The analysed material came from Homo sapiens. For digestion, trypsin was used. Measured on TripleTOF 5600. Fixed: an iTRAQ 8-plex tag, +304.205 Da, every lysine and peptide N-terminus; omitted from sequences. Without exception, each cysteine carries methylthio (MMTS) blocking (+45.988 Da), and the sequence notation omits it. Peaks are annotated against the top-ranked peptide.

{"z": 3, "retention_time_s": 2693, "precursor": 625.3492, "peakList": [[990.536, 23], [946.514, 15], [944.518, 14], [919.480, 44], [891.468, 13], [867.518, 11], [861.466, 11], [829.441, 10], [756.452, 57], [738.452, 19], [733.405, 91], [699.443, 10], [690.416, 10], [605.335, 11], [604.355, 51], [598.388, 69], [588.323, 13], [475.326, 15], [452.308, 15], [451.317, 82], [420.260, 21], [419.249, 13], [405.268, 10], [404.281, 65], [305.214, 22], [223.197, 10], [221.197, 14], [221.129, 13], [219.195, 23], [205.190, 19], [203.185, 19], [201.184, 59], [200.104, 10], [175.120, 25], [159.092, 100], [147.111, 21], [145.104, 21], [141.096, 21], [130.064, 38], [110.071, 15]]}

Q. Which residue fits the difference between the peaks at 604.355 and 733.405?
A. Observed 129.050, residue mass 129.043, matched to glutamate (E).

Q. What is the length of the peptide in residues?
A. Number of residues: 11.

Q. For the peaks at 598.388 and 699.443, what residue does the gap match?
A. With a residue mass of 101.048, threonine (T) matches the gap of 101.055.

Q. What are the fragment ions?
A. 451.317 -> y1 | 598.388 -> y2 | 699.443 -> y3 | 756.452 -> y4 | 404.281 -> b1 | 475.326 -> b2 | 604.355 -> b3 | 733.405 -> b4 | 919.480 -> b5 | 990.536 -> b6 | 738.452 -> y4-H2O | 200.104 -> int. AQ | 159.092 -> immonium W | 305.214 -> tag ion

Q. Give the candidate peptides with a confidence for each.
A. VAEEWAQGTFK (firm)

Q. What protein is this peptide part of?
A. Argininosuccinate lyase (ASL, P04424), residues 70 to 80.

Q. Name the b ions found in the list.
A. b1, b2, b3, b4, b5 and b6.